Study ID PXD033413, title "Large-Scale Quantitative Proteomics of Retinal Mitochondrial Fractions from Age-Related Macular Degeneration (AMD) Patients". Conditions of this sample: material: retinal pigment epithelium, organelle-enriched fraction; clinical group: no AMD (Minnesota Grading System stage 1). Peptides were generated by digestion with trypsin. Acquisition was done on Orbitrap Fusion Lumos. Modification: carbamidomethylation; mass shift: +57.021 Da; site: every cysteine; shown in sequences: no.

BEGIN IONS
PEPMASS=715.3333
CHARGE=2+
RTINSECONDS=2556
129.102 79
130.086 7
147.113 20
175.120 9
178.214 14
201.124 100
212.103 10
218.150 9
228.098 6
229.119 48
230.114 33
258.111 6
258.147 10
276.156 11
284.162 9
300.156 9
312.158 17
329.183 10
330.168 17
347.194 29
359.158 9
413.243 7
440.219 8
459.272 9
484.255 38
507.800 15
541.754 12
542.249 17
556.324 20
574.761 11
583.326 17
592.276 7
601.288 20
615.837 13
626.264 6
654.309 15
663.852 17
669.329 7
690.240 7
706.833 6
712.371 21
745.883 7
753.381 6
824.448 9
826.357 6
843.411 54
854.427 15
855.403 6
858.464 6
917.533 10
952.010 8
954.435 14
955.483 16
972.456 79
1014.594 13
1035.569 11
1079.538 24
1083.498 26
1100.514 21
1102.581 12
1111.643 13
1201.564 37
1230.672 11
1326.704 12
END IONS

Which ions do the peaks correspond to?
| m/z | ion |
|---|---|
| 129.10 | y1-H2O |
| 130.09 | y1-NH3 |
| 147.11 | y1 |
| 201.12 | a2 |
| 212.10 | int TQ-H2O |
| 229.12 | b2 |
| 230.11 | int TQ |
| 258.11 | int QE |
| 258.15 | y2-H2O |
| 276.16 | y2 |
| 312.16 | b3-H2O |
| 329.18 | y3-H2O |
| 330.17 | b3 |
| 347.19 | y3 |
| 359.16 | int TQE |
| 440.22 | b4-H2O |
| 484.26 | y4 |
| 541.75 | y9-H2O^2+ |
| 542.25 | b9^2+ |
| 583.33 | y5 |
| 592.28 | y10-H2O^2+ |
| 601.29 | y10^2+ |
| 706.83 | parent-NH3^2+ |
| 712.37 | y6 |
| 843.41 | y7 |
| 954.44 | y8-H2O |
| 972.46 | y8 |
| 1083.50 | b9 |
| 1100.51 | y9 |
| 1201.56 | y10 |

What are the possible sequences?
  DLTQEMEVHAEK, 0.99

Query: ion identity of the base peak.
m/z 201.124 is a2: the first 2 residues (DL), charge 1+, minus CO.

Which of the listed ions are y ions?
y1, y2, y3, y4, y5, y6, y7, y8, y9 and y10.

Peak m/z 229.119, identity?
The peak at m/z 229.119 is the ion b2, which here means the first 2 residues (DL), charge 1+.